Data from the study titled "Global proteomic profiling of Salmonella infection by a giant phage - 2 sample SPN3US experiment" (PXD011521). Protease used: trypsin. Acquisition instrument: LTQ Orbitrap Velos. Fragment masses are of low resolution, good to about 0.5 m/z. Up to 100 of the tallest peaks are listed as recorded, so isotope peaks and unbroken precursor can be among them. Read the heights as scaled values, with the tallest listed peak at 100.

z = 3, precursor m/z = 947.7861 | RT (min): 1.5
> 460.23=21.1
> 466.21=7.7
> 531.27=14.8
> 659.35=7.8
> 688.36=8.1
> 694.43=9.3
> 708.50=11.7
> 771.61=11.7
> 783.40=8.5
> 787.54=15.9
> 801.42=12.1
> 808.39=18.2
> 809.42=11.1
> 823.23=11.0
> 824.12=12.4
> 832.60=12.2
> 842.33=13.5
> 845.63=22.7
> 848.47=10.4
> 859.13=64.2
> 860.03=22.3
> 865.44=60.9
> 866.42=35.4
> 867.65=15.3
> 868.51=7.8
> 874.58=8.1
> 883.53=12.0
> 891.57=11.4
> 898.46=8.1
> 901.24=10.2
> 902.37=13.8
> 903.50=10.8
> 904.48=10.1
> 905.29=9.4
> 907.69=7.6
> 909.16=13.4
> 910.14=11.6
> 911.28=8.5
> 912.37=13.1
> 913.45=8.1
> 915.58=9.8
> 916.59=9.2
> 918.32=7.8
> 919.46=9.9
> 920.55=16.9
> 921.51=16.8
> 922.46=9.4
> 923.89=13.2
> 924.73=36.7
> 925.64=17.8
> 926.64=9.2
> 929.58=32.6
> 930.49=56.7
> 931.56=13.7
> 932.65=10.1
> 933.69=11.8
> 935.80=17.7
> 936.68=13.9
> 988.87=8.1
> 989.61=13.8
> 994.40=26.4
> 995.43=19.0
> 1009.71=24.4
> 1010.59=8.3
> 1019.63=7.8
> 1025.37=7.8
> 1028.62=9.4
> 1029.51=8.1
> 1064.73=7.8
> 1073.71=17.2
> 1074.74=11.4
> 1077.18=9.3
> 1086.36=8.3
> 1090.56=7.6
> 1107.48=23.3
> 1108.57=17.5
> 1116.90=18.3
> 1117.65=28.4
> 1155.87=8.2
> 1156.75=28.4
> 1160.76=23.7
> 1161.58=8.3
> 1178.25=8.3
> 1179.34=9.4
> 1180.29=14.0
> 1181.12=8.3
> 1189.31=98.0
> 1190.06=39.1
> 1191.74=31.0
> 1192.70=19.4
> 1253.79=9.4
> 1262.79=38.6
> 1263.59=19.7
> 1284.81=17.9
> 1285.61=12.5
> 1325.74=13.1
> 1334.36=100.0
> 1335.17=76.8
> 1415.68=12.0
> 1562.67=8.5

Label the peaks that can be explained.
y6 at 694.43, y7 at 808.39, y8 at 865.44, y9 at 994.40, y10 at 1107.48, b7 at 659.35, b15 at 1415.68, b15++ at 708.50, b16 at 1562.67, b17++ at 832.60, b19++ at 924.73, b26++ at 1284.81, b27++ at 1334.36, y10-NH3 at 1090.56, b18-H2O++ at 859.13, b19-H2O++ at 915.58, a10 at 930.49, y4 or b5 at 460.23, y5 or b6 at 531.27, y23++ or b24++ at 1191.74, y7 iso1 at 809.42, y8 iso1 at 866.42, y9 iso1 at 995.43, y10 iso1 at 1108.57

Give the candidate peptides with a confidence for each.
AAFVAAQQGNASDALFTAIEGNYADAVR
P(correct): 90%
Alternatives: none close